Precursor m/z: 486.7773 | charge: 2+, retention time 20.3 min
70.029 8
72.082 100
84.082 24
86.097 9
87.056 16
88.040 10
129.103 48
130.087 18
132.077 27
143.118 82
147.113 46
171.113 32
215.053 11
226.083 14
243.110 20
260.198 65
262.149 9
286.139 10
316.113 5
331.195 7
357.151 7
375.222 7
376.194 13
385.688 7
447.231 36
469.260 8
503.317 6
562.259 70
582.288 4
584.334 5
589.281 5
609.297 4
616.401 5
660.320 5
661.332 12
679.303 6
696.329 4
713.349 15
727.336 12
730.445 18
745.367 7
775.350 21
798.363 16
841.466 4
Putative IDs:
* NQNLKDLK, 0.99
Modified residues: none
Molecular formula: C41H73N13O14
Monoisotopic mass: 971.5400 Da
Explained intensity: 39%
Cleavages seen: 6 of 7
From protein: Peroxiredoxin (PF3D7_1027300, Q8IJD0)
Protein's organism: Plasmodium falciparum
Residues the ladder does not order: N1-Q2
Peak labels:
- y2, 260.20
- y1-H2O, 129.10
- y1, 147.11
- imm. K-NH3, 84.08
- b2, 243.11
- y6, 730.45
- y1-NH3, 130.09
- a1, 87.06
- b6, 713.35
- b2-NH3, 226.08
- imm. D, 88.04
- imm. L/I, 86.10
- y3, 375.22
- b3, 357.15
- y4, 503.32
- y5, 616.40
- b6-NH3, 696.33
- y7-NH3, 841.47

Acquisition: This one is from Plasmodium falciparum 3D7. The study identifies proteins associated with var virulence gene regulatory elements in Plasmodium falciparum by targeting a tagged, catalytically inactive Cas9 to var promoters or introns, cross-linking, and immunoprecipitating chromatin for label-free proteomics. A non-targeted dCas9 strain served as background control, with replicate immunoprecipitations per strain. Conditions of this sample: strain: 3D7. The peptides come from proteins digested with trypsin. The mass spectrometer used was Q Exactive HF-X, with HCD as the fragmentation method.